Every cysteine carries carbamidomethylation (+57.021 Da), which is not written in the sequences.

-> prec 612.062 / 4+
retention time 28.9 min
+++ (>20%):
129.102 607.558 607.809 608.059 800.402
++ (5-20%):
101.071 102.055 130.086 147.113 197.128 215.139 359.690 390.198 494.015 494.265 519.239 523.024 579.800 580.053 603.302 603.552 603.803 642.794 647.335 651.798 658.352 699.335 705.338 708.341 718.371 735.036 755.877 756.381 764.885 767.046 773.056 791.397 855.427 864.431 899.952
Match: ELDDTRASREEILAQAKENEK
Certainty: 99%
Elemental formula: C100H169N31O40 | Monoisotopic mass: 2444.2143 Da | Intensity explained: 88% | Backbone bonds with an ion: 12 of 20 | Protein's organism: Homo sapiens | Measured neutral mass: 2444.219 Da
Fragment assignments: 101.071 = immonium Q, 102.055 = a1, 129.102 = y1-H2O, 130.086 = y1-NH3, 147.113 = y1, 215.139 = a2, 359.690 = y6²⁺, 390.198 = y3, 519.239 = y4, 579.800 = y20⁴⁺, 580.053 = y20⁴⁺ M+1, 607.558 = parent-H2O⁴⁺, 607.809 = parent-NH3⁴⁺, 608.059 = parent-NH3⁴⁺ M+1, 642.794 = b11-H2O²⁺, 647.335 = y5, 651.798 = b11²⁺, 658.352 = y17³⁺, 699.335 = b12-H2O²⁺, 708.341 = b12²⁺, 718.371 = y6, 735.036 = y19³⁺, 755.877 = b13-H2O²⁺, 756.381 = b13-H2O²⁺ M+1, 764.885 = b13²⁺, 767.046 = b20³⁺, 791.397 = b14-H2O²⁺, 800.402 = b14²⁺, 855.427 = b15-H2O²⁺, 864.431 = b15²⁺, 899.952 = b16²⁺

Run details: Derived from Homo sapiens. Sample conditions: strain: HUVEC; material: endothelial cell lysate immunoprecipitate; genotype: p130Cas 15F mutant overexpression; treatment: VEGF; time: 30 min; extract: p130Cas IP; method: nanoLC-MS/MS Q Exactive, label-free DDA. Enzymatic digestion was performed using trypsin. Note that fragmentation was by HCD.